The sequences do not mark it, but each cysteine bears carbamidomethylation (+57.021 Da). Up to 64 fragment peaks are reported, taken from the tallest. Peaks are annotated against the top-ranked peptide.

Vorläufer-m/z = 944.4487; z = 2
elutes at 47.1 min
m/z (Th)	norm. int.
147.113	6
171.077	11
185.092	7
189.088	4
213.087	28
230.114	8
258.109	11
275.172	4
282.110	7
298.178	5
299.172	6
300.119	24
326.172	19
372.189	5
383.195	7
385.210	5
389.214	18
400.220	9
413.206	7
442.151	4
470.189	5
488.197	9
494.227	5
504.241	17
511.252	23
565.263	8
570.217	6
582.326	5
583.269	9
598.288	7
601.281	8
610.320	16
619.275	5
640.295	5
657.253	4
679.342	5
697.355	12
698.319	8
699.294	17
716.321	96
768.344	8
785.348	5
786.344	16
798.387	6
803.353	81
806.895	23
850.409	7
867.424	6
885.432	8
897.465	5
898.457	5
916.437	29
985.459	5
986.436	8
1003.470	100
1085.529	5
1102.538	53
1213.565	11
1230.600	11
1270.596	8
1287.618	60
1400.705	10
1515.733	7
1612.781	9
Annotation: y(1)+ 147.113, b(2)-H2O+ 171.077, internal-SP 185.092, b(2)+ 189.088, internal-PD 213.087, b(3)-H2O+ 258.109, y(2)+ 275.172, internal-SPD-H2O 282.110, internal-LSP 298.178, internal-LGQ 299.172, internal-SPD 300.119, internal-PDL 326.172, y(3)-NH3+ 372.189, internal-PDLG 383.195, internal-SLSP 385.210, y(3)+ 389.214, internal-SPDL 413.206, b(5)-H2O+ 470.189, b(5)+ 488.197, y(4)+ 504.241, internal-PDLGQ 511.252, internal-PDDNQ 570.217, b(6)-H2O+ 583.269, b(6)+ 601.281, internal-PDLGQV 610.320, b(7)-H2O+ 640.295, y(6)-NH3+ 699.294, y(6)+ 716.321, y(7)-H2O+ 785.348, y(15)-NH3++ 798.387, y(7)+ 803.353, y(15)++ 806.895, y(16)++ 850.409, b(9)-H2O+ 867.424, b(9)+ 885.432, y(8)+ 916.437, y(9)-H2O+ 985.459, y(9)-NH3+ 986.436, y(9)+ 1003.470, y(10)+ 1102.538, y(11)-NH3+ 1213.565, y(11)+ 1230.600, y(12)-NH3+ 1270.596, y(12)+ 1287.618, y(13)+ 1400.705, y(14)+ 1515.733, y(15)+ 1612.781
Top hit: TSSPDLGQVSLSPDDNQK
Confidence: almost certain, 99%
Modifications: none | Elemental formula: C77H126N22O33 | Calculated monoisotopic mass: 1886.8858 Da | Precursor mass error: -1.5 ppm | Explained intensity: 88% | Cleavages seen: 15 of 17 | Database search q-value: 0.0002 | From protein: Coagulation factor V (F5, O88783) | Measured neutral mass: 1886.883 Da | Residues whose order the peaks leave open: T1-S2, P13-D14

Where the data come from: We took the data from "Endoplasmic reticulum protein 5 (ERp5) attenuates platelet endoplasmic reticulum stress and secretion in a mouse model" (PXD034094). The sample derives from Mus musculus. The sample: genotype: wild type; material: platelet releasate; treatment: thrombin 0.5 U/ml; time: 5 min; sex: male. The peptides come from proteins digested with trypsin. Mass spectrometer Q Exactive HF, fragmentation HCD.